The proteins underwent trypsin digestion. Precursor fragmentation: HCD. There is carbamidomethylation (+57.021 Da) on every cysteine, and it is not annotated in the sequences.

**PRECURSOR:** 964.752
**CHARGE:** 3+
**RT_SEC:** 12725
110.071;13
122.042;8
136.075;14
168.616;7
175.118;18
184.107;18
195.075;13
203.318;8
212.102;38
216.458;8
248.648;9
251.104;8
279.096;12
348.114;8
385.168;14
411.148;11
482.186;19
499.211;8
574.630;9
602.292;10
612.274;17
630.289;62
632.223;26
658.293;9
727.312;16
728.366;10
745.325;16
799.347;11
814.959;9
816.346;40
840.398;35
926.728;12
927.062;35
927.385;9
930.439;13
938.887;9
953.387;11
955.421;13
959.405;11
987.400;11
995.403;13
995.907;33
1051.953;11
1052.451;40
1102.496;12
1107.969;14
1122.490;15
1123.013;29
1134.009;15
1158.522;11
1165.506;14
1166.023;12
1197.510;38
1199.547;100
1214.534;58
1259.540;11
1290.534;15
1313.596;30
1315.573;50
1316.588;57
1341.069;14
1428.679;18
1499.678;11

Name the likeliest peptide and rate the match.
NPTDAYQLNYDM[Oxidation]HNPFDICAASYR
Certainty: 99%
Next best: none found

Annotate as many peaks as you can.
y10 = 1199.55 | b2 = 212.10 | y19²⁺ = 1197.51 | y7 = 840.40 | y23³⁺ 13C = 927.06 | y11 = 1313.60 | b5-NH3 = 482.19 | y1 = 175.12 | a2 = 184.11 | y6 = 727.31 | y21²⁺ = 1290.53 | Imm-Y = 136.08 | PTDA internal = 385.17 | y22²⁺ = 1341.07 | y19-CH4SO²⁺ = 1165.51 | b2-NH3 = 195.08 | Imm-H = 110.07 | y8 = 955.42 | y16²⁺ = 995.40 | y9 = 1102.50 | y23³⁺ = 926.73 | b4-NH3 = 411.15 | y13²⁺ = 799.35 | y17²⁺ = 1051.95 | b5 = 499.21